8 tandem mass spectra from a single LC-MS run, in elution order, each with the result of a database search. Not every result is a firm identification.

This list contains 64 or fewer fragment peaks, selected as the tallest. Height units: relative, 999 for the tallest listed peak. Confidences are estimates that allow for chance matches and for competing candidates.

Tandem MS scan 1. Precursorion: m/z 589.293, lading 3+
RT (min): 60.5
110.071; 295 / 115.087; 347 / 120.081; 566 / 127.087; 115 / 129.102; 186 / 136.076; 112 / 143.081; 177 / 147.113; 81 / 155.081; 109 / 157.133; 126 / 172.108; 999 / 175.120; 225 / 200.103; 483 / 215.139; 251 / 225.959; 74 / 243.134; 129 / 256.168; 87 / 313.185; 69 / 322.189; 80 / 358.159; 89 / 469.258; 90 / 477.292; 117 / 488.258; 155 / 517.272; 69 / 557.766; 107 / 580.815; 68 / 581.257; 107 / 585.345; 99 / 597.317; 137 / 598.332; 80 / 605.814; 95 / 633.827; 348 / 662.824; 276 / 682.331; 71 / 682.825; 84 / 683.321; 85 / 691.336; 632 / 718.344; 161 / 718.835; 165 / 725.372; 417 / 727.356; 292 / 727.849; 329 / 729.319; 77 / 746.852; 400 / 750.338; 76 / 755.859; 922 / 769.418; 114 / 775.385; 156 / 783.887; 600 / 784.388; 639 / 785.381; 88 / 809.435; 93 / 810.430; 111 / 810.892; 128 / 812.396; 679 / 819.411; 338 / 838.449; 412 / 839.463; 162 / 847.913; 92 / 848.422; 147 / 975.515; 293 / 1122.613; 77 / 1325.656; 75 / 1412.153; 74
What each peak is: 175.12 y1+ +R; 322.19 y2+ +F; 469.26 y3+ +F; 597.32 y4+ +Q; 725.37 y5+ +Q; 838.45 y6+ +L; 975.52 y7+ +H; 488.26 y7++; 662.82 y10++ +DSF; 727.36 y11++ +E; 783.89 y12++ +L; 819.41 y13++ +A; 200.10 b2+ +(cam)-AA; 313.19 b3+ +L; 718.34 y11-H2O++; 718.84 y11-NH3++; 775.39 y12-NH3++; 810.89 y13-NH3++; 172.11 a2+; 215.14 LE-CO internal; 243.13 LE internal; 358.16 LED internal; 110.07 immonium H; 120.08 immonium F; 784.39 y12++ 13C
Proposed peptide: (cam)-AALEDSFHLQQFFR 0.60

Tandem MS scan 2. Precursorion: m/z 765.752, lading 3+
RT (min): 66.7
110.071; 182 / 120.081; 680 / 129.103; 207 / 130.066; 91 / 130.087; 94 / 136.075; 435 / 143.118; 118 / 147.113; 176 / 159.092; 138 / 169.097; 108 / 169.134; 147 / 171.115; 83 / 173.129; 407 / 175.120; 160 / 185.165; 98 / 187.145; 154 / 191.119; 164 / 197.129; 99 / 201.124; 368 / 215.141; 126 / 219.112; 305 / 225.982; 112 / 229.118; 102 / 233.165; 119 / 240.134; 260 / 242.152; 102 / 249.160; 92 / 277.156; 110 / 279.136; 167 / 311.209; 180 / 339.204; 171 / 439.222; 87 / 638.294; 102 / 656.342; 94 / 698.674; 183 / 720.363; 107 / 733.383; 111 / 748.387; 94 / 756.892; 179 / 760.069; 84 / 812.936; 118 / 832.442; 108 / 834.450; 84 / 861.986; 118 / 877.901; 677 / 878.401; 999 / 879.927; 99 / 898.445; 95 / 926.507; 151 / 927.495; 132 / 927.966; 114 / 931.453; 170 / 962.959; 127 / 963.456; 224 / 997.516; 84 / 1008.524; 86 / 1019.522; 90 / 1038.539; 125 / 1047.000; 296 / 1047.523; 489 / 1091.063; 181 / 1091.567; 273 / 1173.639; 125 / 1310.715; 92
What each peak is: 147.11 y1+ +K; 832.44 y8+; 1173.64 y11+ +LDI; 861.99 y16++; 926.51 y17++ +E; 201.12 b2+ +LS; 129.10 y1-H2O+; 130.09 y1-NH3+; 240.13 b3-H2O+; 173.13 a2+; 110.07 immonium H
Proposed peptide: LSGGQEVTVLHLDIDGLGTELK via the M+1 peak 0.85

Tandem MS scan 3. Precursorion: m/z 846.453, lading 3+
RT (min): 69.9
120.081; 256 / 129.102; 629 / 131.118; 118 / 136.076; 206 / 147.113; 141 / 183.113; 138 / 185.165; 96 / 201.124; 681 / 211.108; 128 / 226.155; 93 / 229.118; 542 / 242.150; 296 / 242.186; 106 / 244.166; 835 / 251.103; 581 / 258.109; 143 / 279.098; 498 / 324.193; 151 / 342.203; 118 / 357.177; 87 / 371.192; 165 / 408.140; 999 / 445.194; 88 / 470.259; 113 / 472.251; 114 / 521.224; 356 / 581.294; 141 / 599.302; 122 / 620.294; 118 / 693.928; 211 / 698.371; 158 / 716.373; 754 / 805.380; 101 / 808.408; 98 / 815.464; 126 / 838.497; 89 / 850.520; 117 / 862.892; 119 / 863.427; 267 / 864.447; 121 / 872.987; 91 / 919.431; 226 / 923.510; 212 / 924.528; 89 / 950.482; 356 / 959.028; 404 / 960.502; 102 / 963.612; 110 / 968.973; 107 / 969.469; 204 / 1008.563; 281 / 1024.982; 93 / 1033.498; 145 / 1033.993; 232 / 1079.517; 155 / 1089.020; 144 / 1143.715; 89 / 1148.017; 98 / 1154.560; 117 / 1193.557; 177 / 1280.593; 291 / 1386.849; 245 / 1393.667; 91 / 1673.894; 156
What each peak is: 147.11 y1+ +K; 244.17 y2+ +P; 850.52 y8+; 1386.85 y13+; 693.93 y13++; 815.46 y15++ +NE; 872.99 y16++ +D; 923.51 y17++ +T; 959.03 y18++ +A; 1008.56 y19++ +V; 279.10 b2+ +DY; 408.14 b3+ +E; 521.22 b4+ +I; 620.29 b5+ +V; 129.10 y1-H2O+; 226.16 y2-H2O+; 251.10 a2+; 324.19 EIV-H2O internal; 342.20 EIV internal; 136.08 immonium Y
Proposed peptide: DYEIVATDNEPLNVIHSGLLVPK via the M+1 peak 0.99

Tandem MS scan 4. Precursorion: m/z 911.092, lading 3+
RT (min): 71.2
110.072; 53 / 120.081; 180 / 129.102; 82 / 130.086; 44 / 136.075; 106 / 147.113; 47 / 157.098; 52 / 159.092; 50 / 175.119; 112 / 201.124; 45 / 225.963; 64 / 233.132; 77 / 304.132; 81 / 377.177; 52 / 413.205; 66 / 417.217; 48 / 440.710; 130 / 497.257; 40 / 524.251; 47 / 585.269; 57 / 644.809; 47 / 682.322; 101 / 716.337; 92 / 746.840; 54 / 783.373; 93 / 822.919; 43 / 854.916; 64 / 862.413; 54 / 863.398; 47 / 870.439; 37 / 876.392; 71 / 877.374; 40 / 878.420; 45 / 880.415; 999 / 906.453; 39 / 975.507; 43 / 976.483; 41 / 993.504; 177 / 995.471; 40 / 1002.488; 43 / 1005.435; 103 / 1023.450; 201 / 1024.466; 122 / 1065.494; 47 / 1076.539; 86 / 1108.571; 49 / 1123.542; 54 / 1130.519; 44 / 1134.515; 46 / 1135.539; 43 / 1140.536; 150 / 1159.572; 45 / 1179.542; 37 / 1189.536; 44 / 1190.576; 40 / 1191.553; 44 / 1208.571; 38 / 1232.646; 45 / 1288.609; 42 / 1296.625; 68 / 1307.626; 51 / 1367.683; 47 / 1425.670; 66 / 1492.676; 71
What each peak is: 175.12 y1+ +R; 377.18 y3+ +SD; 524.25 y4+ +F; 682.32 y6+ +GT; 783.37 y7+ +T; 880.42 y8+ +P; 440.71 y8++; 993.50 y9+ +L; 497.26 y9++; 1140.54 y10+ +M(ox); 1296.63 y12+ +GV; 1425.67 y13+ +E; 854.92 y16++ +PSV; 585.27 b7+; 876.39 b10+ +SGF; 1023.45 b11+ +F; 1492.68 b16+; 862.41 y8-H2O+; 863.40 y8-NH3+; 975.51 y9-H2O+; 976.48 y9-NH3+; 1076.54 y10-CH4SO+; 822.92 y16-CH4SO++; 1065.49 y20-NH3++; 1005.44 b11-H2O+; 1189.54 b13-H2O+; 1288.61 b14-H2O+; 129.10 GV-CO internal; 157.10 GV internal; 304.13 GVM(ox) internal; 413.21 PSVE internal; 417.22 GVM(ox)L internal; 120.08 immonium F
Proposed peptide: SGSGPAQSGFFPSVEGVM(ox)LPTGTFSDR 0.99

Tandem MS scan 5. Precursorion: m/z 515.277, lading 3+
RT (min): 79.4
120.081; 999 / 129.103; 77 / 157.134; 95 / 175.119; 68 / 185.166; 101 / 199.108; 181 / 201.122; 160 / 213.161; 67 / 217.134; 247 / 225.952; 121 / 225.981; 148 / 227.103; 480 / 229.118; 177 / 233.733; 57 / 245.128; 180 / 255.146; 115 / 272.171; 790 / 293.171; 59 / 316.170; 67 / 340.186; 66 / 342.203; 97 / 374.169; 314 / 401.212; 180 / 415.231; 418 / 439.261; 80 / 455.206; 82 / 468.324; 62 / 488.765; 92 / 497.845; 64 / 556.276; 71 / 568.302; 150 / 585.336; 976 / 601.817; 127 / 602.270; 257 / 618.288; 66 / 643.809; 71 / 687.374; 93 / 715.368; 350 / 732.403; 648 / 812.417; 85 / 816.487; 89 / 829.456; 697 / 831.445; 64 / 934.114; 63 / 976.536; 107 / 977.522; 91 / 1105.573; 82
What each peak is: 175.12 y1+ +R; 272.17 y2+ +P; 401.21 y3+ +E; 585.34 y5+ +AL; 293.17 y5++; 732.40 y6+ +F; 829.46 y7+ +P; 415.23 y7++; 976.54 y8+ +F; 488.77 y8++; 1105.57 y9+ +E; 601.82 y10++ +P; 229.12 b2+ +ID; 342.20 b3+ +L; 439.26 b4+ +P; 568.30 b5+ +E; 715.37 b6+ +F; 812.42 b7+ +P; 255.15 y2-NH3+; 201.12 a2+; 687.37 a6+; 199.11 PE-CO internal; 217.13 FP-CO internal; 227.10 PE internal; 245.13 FP internal; 340.19 LPE internal; 374.17 PEF internal; 618.29 PEFPF internal; 120.08 immonium F
Proposed peptide: IDLPEFPFALEPR 0.99

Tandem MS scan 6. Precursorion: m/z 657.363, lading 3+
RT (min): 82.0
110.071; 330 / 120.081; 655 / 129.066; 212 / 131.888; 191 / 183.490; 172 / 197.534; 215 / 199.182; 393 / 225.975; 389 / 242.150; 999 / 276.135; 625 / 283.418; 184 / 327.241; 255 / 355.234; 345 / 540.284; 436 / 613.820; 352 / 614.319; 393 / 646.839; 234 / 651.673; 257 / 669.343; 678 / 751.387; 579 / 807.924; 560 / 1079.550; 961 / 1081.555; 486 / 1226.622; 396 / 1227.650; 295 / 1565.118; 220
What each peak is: 1079.55 y8+; 540.28 y8++; 1226.62 y9+ +F; 613.82 y9++; 751.39 y11++ +FQ; 807.92 y12++ +L; 129.07 b2+ +AG; 242.15 b3+ +L; 355.23 b4+ +L; 669.34 y10-NH3++; 327.24 a4+; 276.14 FQ internal; 110.07 immonium H; 120.08 immonium F; 614.32 y9++ 13C
Proposed peptide: AGLLLFQFPEHLELWR via the M+1 peak 0.90

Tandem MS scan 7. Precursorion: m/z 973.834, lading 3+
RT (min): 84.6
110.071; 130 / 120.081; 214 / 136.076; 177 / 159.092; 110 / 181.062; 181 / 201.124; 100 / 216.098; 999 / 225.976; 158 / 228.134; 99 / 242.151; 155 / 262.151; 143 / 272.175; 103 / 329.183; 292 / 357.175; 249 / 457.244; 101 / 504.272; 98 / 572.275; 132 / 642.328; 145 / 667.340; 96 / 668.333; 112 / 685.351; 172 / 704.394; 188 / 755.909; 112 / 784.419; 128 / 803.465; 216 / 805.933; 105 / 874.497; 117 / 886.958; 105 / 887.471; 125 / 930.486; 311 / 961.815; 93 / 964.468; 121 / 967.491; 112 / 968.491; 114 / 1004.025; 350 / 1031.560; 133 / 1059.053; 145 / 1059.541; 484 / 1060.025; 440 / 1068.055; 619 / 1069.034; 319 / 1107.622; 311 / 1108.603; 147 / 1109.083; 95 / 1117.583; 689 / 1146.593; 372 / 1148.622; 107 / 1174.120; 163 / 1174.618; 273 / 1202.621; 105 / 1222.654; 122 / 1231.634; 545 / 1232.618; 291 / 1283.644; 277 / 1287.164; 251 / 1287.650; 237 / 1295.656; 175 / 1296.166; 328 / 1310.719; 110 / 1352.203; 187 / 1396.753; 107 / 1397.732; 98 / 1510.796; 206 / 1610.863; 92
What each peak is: 262.15 y2+ +SR; 504.27 y4+ +IE; 704.39 y6+ +SI; 803.47 y7+ +V; 1031.56 y9+ +EV; 1283.64 y11+ +HD; 642.33 y11++; 1396.75 y12+ +L; 1510.80 y13+ +N; 755.91 y13++; 930.49 y16++ +SYV; 1004.03 y17++ +F; 1068.06 y18++ +Q; 1117.58 y19++ +V; 1174.12 y20++ +L; 1231.63 y21++ +D; 1295.66 y22++ +Q; 1352.20 y23++ +L; 216.10 b2+ +SQ; 329.18 b3+ +L; 457.24 b4+ +Q; 572.28 b5+ +D; 685.35 b6+ +L; 784.42 b7+ +V; 1059.54 b9+ +QF; 1146.59 b10+ +S; 886.96 b15++; 1059.05 y18-H2O++; 1109.08 y19-NH3++; 1287.16 y22-NH3++; 667.34 b6-H2O+; 668.33 b6-NH3+; 967.49 p-H2O+++; 201.12 SI internal; 228.13 VQ internal; 242.15 QL internal; 357.18 LQD internal; 110.07 immonium H; 120.08 immonium F; 136.08 immonium Y; 1174.62 y20++ 13C; 1296.17 y22++ 13C
Proposed peptide: SQLQDLVQFSYVNLHDEVVSIIESR via the M+1 peak 0.99

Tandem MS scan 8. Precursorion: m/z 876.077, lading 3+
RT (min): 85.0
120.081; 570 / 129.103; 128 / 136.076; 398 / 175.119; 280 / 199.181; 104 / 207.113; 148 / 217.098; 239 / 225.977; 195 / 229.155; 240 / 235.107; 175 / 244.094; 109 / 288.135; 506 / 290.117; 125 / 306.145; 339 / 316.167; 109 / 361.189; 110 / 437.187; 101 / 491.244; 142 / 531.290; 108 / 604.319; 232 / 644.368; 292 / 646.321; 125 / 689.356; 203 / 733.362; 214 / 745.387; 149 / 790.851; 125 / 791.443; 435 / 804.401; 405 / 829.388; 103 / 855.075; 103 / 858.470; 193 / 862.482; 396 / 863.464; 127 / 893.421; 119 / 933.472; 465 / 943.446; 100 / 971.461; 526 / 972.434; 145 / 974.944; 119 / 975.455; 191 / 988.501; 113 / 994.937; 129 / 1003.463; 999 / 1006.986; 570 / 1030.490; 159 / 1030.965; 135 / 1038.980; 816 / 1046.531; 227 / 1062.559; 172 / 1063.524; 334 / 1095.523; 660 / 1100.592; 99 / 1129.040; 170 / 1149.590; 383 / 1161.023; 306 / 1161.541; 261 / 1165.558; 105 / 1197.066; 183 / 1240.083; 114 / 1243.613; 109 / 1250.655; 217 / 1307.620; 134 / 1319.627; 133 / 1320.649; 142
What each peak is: nothing assigned
Proposed peptide: unknown

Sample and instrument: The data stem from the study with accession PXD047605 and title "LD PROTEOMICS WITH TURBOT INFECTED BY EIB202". This one is from Scophthalmus maximus. Sample conditions: material: liver lipid droplets; time: 48 hours post-injection; treatment: PBS injection (control). Proteolysis: trypsin. The spectra come from Q Exactive HF, and fragmentation was by HCD.